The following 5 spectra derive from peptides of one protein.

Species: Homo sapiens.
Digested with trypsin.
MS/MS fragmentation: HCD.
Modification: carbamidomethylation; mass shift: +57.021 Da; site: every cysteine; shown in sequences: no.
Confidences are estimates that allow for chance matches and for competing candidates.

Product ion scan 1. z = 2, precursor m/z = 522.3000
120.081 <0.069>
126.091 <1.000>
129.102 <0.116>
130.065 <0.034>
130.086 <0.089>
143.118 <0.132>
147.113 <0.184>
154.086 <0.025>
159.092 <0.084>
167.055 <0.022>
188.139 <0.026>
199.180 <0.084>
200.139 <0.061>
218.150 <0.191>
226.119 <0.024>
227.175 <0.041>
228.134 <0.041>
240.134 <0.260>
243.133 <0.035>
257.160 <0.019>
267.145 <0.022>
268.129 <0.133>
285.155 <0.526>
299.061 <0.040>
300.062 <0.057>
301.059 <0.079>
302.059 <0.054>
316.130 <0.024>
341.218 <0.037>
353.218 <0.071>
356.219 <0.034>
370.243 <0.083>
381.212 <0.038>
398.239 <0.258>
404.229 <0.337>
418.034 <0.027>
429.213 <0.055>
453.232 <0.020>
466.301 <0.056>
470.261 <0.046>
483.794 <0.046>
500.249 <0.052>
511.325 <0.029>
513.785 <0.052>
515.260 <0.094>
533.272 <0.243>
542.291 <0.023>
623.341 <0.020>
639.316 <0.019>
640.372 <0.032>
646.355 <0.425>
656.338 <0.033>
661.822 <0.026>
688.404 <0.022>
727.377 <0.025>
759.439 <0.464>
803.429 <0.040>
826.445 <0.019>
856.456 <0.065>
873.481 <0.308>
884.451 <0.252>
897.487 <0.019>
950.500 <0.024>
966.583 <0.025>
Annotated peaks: 147.11 -> y1 +K, 218.15 -> y2 +A, 404.23 -> y3 +W, 533.27 -> y4 +E, 646.36 -> y5 +L, 759.44 -> y6 +I, 873.48 -> y7 +N, 285.16 -> b2 +(ac)-KN, 398.24 -> b3 +I, 511.33 -> b4 +L, 640.37 -> b5 +E, 826.45 -> b6 +W, 897.49 -> b7 +A, 129.10 -> y1-H2O, 130.09 -> y1-NH3, 200.14 -> y2-H2O, 515.26 -> y4-H2O, 856.46 -> y7-NH3, 268.13 -> b2-NH3, 381.21 -> b3-NH3, 623.34 -> b5-NH3, 143.12 -> a1, 257.16 -> a2, 370.24 -> a3, 513.79 -> parent-NH3(2+), 199.18 -> internal-IL-CO, 227.18 -> internal-IL, 228.13 -> internal-NI, 243.13 -> internal-LE, 316.13 -> internal-EW, 341.22 -> internal-NIL, 356.22 -> internal-ILE, 429.21 -> internal-LEW, 470.26 -> internal-NILE, 500.25 -> internal-LEWA, 159.09 -> immonium W
Best match: (ac)-KNILEWAK - 0.98

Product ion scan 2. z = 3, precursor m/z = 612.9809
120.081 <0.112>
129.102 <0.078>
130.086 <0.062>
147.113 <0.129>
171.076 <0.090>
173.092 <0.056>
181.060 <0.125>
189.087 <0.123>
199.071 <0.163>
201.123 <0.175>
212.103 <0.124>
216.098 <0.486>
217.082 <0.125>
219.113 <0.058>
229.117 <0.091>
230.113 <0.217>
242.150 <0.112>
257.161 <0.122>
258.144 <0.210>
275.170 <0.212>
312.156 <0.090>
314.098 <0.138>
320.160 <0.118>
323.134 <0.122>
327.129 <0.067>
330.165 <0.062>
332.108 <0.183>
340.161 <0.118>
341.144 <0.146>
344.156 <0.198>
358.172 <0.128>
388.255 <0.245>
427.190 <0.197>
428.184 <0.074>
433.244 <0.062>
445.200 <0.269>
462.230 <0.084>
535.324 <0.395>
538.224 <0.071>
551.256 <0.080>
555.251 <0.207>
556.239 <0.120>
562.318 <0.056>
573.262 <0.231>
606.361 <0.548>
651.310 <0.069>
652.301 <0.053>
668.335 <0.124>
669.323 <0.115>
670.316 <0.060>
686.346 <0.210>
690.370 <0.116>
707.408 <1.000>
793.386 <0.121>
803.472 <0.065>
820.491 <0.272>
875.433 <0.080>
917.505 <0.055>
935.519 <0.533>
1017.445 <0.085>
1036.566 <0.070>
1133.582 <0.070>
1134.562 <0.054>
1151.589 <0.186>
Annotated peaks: 147.11 -> y1 +K, 275.17 -> y2 +Q, 388.26 -> y3 +L, 535.32 -> y4 +F, 606.36 -> y5 +A, 707.41 -> y6 +T, 820.49 -> y7 +L, 935.52 -> y8 +D, 1036.57 -> y9 +T, 1151.59 -> y10 +N(deam), 216.10 -> b2 +SQ, 344.16 -> b3 +Q, 445.20 -> b4 +T, 573.26 -> b5 +Q, 686.35 -> b6 +L, 1017.45 -> b9 +N(deam)TD, 129.10 -> y1-H2O, 130.09 -> y1-NH3, 257.16 -> y2-H2O, 258.14 -> y2-NH3, 803.47 -> y7-NH3, 917.51 -> y8-H2O, 1133.58 -> y10-H2O, 1134.56 -> y10-NH3, 199.07 -> b2-NH3, 327.13 -> b3-NH3, 427.19 -> b4-H2O, 555.25 -> b5-H2O, 556.24 -> b5-NH3, 668.34 -> b6-H2O, 669.32 -> b6-NH3, 173.09 -> internal-TA, 189.09 -> internal-N(deam)T-CO, 201.12 -> internal-LN(deam)-CO, 212.10 -> internal-QT-H2O, 217.08 -> internal-N(deam)T, 219.11 -> internal-AF, 229.12 -> internal-LN(deam), 230.11 -> internal-QT, 242.15 -> internal-QL, 312.16 -> internal-LN(deam)T-H2O, 314.10 -> internal-N(deam)TD-H2O, 320.16 -> internal-TAF, 330.17 -> internal-LN(deam)T, 332.11 -> internal-N(deam)TD, 340.16 -> internal-QQT-H2O, 358.17 -> internal-QQT, 433.24 -> internal-LTAF, 120.08 -> immonium F
Best match: SQQTQLN(deam)TDLTAFLQK - 0.99

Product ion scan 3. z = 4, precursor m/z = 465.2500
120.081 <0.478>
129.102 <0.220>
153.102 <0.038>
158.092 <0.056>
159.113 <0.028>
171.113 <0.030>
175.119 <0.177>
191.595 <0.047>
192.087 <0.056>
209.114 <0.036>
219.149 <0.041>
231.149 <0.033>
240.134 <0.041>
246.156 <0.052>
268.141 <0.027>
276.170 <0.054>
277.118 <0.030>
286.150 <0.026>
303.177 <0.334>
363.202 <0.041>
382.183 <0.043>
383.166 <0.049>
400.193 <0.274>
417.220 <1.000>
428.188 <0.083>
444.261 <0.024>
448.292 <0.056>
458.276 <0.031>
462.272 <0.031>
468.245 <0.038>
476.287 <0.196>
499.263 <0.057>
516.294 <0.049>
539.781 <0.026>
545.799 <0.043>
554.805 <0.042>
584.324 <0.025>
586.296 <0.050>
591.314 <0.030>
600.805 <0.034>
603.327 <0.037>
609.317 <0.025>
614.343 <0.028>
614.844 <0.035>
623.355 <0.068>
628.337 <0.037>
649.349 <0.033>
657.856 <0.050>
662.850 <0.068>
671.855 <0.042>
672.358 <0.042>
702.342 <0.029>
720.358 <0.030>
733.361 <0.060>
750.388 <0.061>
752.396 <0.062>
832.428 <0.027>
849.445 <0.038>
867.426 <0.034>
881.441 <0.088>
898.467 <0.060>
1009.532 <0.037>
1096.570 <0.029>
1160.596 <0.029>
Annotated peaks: 175.12 -> y1 +R, 246.16 -> y2 +A, 303.18 -> y3 +G, 417.22 -> y4 +N, 209.11 -> y4(2+), 516.29 -> y5 +V, 750.39 -> y7 +FS, 499.26 -> y13(3+), 276.17 -> b2 +KF, 363.20 -> b3 +S, 476.29 -> b4 +I, 623.36 -> b5 +F, 752.40 -> b6 +E, 881.44 -> b7 +E, 1009.53 -> b8 +K, 554.81 -> b9(2+) +V, 628.34 -> b10(2+) +F, 671.86 -> b11(2+) +S, 158.09 -> y1-NH3, 286.15 -> y3-NH3, 400.19 -> y4-NH3, 586.30 -> y6-NH3, 733.36 -> y7-NH3, 832.43 -> y8-NH3, 609.32 -> y11-H2O(2+), 458.28 -> b4-H2O, 545.80 -> b9-H2O(2+), 662.85 -> b11-H2O(2+), 448.29 -> a4, 277.12 -> internal-FE, 462.27 -> internal-KVFS, 120.08 -> immonium F, 672.36 -> b11(2+) 13C
Best match: KFSIFEEKVFSVNGAR - 0.99

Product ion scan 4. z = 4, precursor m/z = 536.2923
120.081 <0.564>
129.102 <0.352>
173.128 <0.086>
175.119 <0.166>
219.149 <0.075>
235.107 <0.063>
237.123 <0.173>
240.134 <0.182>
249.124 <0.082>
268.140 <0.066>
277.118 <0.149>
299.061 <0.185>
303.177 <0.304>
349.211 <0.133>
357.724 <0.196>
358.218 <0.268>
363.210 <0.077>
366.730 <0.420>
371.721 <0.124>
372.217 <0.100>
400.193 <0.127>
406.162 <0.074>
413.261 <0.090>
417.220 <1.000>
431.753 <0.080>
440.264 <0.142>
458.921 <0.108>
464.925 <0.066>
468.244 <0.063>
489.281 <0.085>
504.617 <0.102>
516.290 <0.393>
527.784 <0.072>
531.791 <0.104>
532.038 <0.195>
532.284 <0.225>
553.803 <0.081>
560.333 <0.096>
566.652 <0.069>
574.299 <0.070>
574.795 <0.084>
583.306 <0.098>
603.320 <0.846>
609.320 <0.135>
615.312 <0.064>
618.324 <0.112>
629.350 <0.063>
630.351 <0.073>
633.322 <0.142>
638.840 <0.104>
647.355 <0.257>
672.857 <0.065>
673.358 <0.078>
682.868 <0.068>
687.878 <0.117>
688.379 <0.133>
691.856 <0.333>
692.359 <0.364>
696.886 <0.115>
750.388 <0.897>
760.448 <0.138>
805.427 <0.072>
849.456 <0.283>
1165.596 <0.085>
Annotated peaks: 175.12 -> y1 +R, 303.18 -> y3 +GA, 417.22 -> y4 +N, 516.29 -> y5 +V, 603.32 -> y6 +S, 750.39 -> y7 +F, 849.46 -> y8 +V, 489.28 -> y9(2+) +K, 553.80 -> y10(2+) +E, 618.32 -> y11(2+) +E, 691.86 -> y12(2+) +F, 413.26 -> b3 +QRK, 560.33 -> b4 +F, 647.36 -> b5 +S, 760.45 -> b6 +I, 1165.60 -> b9 +FEE, 583.31 -> b9(2+), 696.89 -> b11(2+) +KV, 464.93 -> b11(3+), 400.19 -> y4-NH3, 609.32 -> y11-H2O(2+), 268.14 -> b2-NH3, 629.35 -> b5-H2O, 371.72 -> b6-H2O(2+), 372.22 -> b6-NH3(2+), 574.30 -> b9-H2O(2+), 574.80 -> b9-NH3(2+), 638.84 -> b10-NH3(2+), 687.88 -> b11-H2O(2+), 688.38 -> b11-NH3(2+), 805.43 -> b13-NH3(2+), 531.79 -> parent-H2O(4+), 532.04 -> parent-NH3(4+), 235.11 -> internal-FS, 249.12 -> internal-FE-CO, 277.12 -> internal-FE, 406.16 -> internal-FEE, 120.08 -> immonium F, 532.28 -> parent-NH3(4+) 13C, 692.36 -> y12(2+) 13C
Best match: QRKFSIFEEKVFSVNGAR - 0.99

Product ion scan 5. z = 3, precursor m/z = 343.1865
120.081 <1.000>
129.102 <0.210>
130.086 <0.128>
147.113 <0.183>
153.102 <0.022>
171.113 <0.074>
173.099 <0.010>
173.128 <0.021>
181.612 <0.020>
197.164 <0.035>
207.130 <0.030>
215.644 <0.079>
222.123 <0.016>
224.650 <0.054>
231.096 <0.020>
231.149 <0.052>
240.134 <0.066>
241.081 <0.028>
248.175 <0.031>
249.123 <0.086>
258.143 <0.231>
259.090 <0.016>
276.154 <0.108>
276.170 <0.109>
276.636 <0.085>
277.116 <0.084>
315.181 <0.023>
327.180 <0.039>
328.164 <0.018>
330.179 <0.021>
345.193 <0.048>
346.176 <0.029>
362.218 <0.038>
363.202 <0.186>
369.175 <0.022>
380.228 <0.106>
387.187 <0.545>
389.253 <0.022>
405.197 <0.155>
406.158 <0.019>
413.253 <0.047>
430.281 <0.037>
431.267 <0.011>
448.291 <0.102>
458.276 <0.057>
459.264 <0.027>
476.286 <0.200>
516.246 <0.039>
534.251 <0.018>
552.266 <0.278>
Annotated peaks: 147.11 -> y1 +K, 276.15 -> y2 +E, 405.20 -> y3 +E, 552.27 -> y4 +F, 276.64 -> y4(2+), 276.17 -> b2 +KF, 363.20 -> b3 +S, 476.29 -> b4 +I, 129.10 -> y1-H2O, 130.09 -> y1-NH3, 258.14 -> y2-H2O, 387.19 -> y3-H2O, 534.25 -> y4-H2O, 345.19 -> b3-H2O, 346.18 -> b3-NH3, 173.10 -> b3-H2O(2+), 458.28 -> b4-H2O, 459.26 -> b4-NH3, 248.18 -> a2, 448.29 -> a4, 231.10 -> internal-EE-CO, 241.08 -> internal-EE-H2O, 249.12 -> internal-FE-CO, 259.09 -> internal-EE, 277.12 -> internal-FE, 406.16 -> internal-FEE, 120.08 -> immonium F
Best match: KFSIFEEK - 0.99

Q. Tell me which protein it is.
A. RWD domain-containing protein 2B (RWDD2B, P57060).

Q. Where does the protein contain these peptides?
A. SQQTQLNTDLTAFLQK (128-143), KNILEWAK (204-211), QRKFSIFEEKVFSVNGAR (271-288), KFSIFEEK (273-280), KFSIFEEKVFSVNGAR (273-288).

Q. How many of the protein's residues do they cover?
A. They cover 42 of 319 residues (13%).